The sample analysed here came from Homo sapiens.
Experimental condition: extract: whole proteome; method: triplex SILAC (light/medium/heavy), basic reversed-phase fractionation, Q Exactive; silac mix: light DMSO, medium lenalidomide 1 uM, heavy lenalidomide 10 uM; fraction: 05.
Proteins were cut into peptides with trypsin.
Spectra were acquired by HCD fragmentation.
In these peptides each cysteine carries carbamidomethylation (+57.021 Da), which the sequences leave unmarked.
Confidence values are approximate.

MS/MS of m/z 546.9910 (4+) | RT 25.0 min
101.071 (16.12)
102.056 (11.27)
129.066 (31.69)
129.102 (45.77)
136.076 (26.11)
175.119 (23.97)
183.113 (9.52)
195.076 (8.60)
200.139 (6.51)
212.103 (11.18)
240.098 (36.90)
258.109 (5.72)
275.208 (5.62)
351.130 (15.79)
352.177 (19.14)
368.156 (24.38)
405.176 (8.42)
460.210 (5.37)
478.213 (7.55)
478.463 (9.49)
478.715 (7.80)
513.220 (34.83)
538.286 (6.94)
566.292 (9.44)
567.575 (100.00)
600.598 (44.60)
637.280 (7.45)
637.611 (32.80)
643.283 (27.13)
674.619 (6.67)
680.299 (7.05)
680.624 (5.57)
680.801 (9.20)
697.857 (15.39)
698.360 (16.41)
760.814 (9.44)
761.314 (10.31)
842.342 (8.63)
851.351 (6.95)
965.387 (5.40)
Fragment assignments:
- 175.119: y1 +R
- 352.177: y5^2
- 513.220: y11^3
- 567.575: y12^3 +Y
- 600.598: y13^3 +V
- 643.283: y14^3 +Q
- 258.109: b2 +EQ
- 680.801: y10-NH3^2
- 760.814: y11-NH3^2
- 842.342: y12-NH3^2
- 240.098: b2-H2O
- 368.156: b3-H2O
- 102.056: a1
- 101.071: imm. Q
- 136.076: imm. Y
- 761.314: y11-NH3^2 iso1
Call: EQQVYCEEMREERQDR
Reliability: 0.90
PTMs: only the fixed ones; Elemental formula: C86H137N29O34S2; Monoisotopic mass: 2183.9324 Da; Bond coverage: 6 of 15; Protein's organism: Homo sapiens; Order not shown by the fragments: E1-Q2, C6-E11, E12-D15